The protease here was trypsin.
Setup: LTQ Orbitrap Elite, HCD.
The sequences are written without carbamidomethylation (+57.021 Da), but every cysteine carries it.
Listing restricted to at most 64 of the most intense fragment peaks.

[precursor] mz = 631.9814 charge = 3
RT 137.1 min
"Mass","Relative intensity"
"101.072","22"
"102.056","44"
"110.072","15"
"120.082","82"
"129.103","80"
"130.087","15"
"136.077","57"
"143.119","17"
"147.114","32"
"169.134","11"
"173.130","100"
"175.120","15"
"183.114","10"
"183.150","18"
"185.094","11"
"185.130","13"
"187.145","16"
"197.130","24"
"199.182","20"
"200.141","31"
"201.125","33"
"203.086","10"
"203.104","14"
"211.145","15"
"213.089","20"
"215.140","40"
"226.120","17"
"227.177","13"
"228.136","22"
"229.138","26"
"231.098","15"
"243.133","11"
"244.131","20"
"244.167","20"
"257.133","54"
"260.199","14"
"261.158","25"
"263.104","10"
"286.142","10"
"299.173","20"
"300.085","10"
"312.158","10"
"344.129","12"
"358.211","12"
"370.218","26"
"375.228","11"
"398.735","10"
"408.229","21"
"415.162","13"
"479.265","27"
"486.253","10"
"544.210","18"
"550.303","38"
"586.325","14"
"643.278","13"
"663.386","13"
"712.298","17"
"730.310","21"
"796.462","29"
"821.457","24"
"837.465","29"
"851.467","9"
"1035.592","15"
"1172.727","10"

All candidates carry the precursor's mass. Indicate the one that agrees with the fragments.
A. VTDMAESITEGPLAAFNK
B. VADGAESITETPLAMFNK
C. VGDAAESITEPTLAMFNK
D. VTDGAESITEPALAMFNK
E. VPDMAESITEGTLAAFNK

E fits best. The b and y ion matches total 7 for A, 4 for B, 3 for C, 4 for D and 11 for E.

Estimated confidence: secure
Peak labels:
y1 +K 147.114
y2 +N 261.158
y3 +F 408.229
y4 +A 479.265
y5 +A 550.303
y6 +L 663.386
y8 +GT 821.457
b2 +VP 197.130
b3 +D 312.158
b6 +MAE 643.278
b7 +S 730.310
y1-H2O 129.103
y1-NH3 130.087
y2-NH3 244.131
b7-H2O 712.298
a2 169.134
int(PDM) 344.129
int(PDMAE) 544.210
E immonium 102.056
F immonium 120.082